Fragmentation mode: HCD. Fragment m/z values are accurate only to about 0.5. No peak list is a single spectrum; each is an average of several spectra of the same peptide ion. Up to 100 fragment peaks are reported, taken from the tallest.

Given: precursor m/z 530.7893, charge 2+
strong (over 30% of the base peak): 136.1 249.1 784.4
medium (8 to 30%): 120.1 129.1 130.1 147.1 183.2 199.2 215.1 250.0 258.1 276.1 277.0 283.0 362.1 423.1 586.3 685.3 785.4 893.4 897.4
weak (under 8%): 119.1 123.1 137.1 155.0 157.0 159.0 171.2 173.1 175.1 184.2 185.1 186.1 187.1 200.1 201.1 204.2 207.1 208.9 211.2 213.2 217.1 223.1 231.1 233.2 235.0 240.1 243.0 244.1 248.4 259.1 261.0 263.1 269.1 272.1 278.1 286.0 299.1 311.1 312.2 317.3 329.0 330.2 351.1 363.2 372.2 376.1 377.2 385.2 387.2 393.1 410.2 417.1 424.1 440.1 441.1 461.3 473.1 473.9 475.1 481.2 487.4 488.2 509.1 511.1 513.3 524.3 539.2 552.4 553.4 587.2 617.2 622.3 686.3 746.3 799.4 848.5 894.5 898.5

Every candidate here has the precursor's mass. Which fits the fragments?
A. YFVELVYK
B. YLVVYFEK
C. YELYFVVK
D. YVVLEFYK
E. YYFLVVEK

The answer is YLVVYFEK, option B. Matched b and y ion counts: 6 for A, 11 for B, 3 for C, 6 for D and 7 for E.

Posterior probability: 0.99
Interpreted peaks: [(249.1, "a2"), (784.4, "y6"), (277.0, "b2"), (586.3, "y4"), (423.1, "y3"), (685.3, "y5"), (120.1, "imm F"), (147.1, "y1"), (258.1, "y2-18"), (276.1, "y2"), (129.1, "y1-18"), (897.4, "y7"), (587.2, "y4 isotope"), (424.1, "y3 isotope"), (376.1, "b3"), (686.3, "y5 isotope"), (898.5, "y7 isotope")]